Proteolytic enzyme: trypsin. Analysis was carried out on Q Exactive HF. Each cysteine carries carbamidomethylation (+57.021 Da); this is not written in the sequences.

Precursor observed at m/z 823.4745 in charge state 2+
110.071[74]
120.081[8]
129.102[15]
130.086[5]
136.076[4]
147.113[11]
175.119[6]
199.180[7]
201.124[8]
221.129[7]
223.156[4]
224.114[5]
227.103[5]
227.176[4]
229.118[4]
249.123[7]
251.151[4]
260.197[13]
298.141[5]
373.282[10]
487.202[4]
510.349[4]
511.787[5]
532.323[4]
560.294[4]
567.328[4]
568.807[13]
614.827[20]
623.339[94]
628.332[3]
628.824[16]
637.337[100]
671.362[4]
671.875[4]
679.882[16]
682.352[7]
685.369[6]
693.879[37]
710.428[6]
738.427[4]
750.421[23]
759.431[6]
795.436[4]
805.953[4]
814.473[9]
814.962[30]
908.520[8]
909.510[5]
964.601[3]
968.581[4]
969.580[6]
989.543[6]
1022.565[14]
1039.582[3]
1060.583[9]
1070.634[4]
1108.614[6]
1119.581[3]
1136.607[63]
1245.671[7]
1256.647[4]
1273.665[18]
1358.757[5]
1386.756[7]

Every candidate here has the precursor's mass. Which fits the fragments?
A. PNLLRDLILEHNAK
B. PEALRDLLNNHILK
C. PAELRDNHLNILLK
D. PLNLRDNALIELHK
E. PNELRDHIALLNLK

Selected: B, PEALRDLLNNHILK. b and y ions with a match: 2 for A, 21 for B, 12 for C, 2 for D and 5 for E.

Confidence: 99%
What each peak is: {"637.337": "b11 2+", "110.071": "Imm-H", "1136.607": "b10", "693.879": "b12 2+", "814.962": "p-NH3 2+", "750.421": "b13 2+", "1273.665": "b11", "628.824": "b11-NH3 2+", "129.102": "y1-H2O", "1022.565": "b9", "260.197": "y2", "568.807": "b10 2+", "147.113": "y1", "373.282": "y3", "814.473": "p-H2O 2+", "908.520": "b8", "201.124": "internal DL-CO", "1386.756": "b12", "1245.671": "a11", "682.352": "b6", "199.180": "internal LL-CO", "710.428": "y12 2+", "685.369": "b12-NH3 2+", "1108.614": "a10", "1358.757": "a12", "298.141": "b3", "227.103": "b2", "130.086": "y1-NH3", "511.787": "b9 2+", "1256.647": "b11-NH3", "227.176": "internal LL", "229.118": "internal DL", "251.151": "internal HI", "223.156": "internal HI-CO", "795.436": "b7", "567.328": "b5", "738.427": "y6", "560.294": "b10-NH3 2+", "964.601": "y8", "628.332": "b11-H2O 2+", "1119.581": "b10-NH3"}